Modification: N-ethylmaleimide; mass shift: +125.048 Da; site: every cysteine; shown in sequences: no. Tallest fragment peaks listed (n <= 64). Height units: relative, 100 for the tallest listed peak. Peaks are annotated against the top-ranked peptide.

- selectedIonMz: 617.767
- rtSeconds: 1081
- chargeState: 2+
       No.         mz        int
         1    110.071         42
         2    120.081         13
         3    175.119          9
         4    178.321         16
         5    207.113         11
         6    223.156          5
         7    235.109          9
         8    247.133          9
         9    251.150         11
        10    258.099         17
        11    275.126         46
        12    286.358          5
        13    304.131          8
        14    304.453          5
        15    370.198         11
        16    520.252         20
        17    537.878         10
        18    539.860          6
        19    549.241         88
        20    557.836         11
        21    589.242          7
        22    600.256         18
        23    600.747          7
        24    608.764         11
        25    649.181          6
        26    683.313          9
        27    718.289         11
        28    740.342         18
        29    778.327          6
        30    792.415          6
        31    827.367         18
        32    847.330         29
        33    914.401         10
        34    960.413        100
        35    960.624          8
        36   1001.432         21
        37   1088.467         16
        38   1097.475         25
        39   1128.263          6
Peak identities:
960.413  y7
549.241  y8^2
275.126  b2
110.071  imm H
847.330  y6
1097.475  y8
251.150  int(HL)
370.198  b3-18
608.764  p-18^2
718.289  y5
175.119  y1
247.133  a2
589.242  y4
223.156  int(HL-28)
What it could be:
1. HHLEECGER - 99%
Modified residues: only the fixed ones; Share of listed intensity explained: 59%; Backbone bonds with an ion: 6 of 8; Residues whose order the peaks leave open: C6-E8

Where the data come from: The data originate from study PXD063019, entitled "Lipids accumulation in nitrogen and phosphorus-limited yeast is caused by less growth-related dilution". Species listed for the study: Yarrowia lipolytica and Rhodotorula toruloides. Proteins were digested with trypsin. Fragmentation = HCD.